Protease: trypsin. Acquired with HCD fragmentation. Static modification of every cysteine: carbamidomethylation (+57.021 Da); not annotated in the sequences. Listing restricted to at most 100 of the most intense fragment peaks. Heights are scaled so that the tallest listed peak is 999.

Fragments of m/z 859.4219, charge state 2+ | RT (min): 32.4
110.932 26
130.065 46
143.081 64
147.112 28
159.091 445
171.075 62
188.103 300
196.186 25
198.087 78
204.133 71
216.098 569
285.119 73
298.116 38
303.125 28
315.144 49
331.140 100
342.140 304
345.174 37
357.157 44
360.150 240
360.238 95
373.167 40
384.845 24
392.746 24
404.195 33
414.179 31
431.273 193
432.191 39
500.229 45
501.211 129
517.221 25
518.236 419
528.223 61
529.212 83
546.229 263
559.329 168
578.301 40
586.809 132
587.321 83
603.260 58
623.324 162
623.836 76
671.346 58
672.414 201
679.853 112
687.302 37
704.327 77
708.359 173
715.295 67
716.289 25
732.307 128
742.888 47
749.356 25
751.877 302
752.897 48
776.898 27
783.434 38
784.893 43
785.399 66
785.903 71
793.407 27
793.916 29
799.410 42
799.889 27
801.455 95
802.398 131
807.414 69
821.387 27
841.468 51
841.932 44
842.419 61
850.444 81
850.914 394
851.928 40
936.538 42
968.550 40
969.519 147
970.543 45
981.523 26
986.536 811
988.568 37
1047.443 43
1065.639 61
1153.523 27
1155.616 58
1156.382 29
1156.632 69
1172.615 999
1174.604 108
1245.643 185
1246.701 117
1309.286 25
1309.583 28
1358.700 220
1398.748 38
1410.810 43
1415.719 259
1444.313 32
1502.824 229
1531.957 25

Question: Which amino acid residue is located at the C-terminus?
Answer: Lysine [K].

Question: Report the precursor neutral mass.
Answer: The expression (m/z − 1.00728) × 2 evaluates to 1716.829 Da.

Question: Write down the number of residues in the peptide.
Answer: Its length is 15 residues.

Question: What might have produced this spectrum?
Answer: NTSGWWQGELQARGK
Certainty: 0.99

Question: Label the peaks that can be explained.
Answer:
1172.615 → y10
986.536 → y9
216.098 → b2
159.091 → W immonium
518.236 → a5
850.914 → precursor-17^2
342.140 → b4-18
751.877 → y13^2
188.103 → a2
546.229 → b5
1415.719 → y12
360.150 → b4
1358.700 → y11
672.414 → y6
431.273 → y4
708.359 → y12^2
559.329 → y5
969.519 → y9-17
586.809 → y10^2
802.398 → y14^2
501.211 → int(WQGE)
732.307 → b6
679.853 → y11^2
331.140 → int(SGW)
360.238 → y3
801.455 → y7
198.087 → b2-18
285.119 → b3-18
204.133 → y2
528.223 → b5-18
671.346 → y11-17^2
315.144 → int(WQ)
578.301 → y10-17^2
373.167 → int(WW)
783.434 → y7-18
147.112 → y1
303.125 → b3
517.221 → int(SGWW)

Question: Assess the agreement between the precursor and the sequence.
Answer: Calculated m/z: 859.4239; error: -2.3 ppm.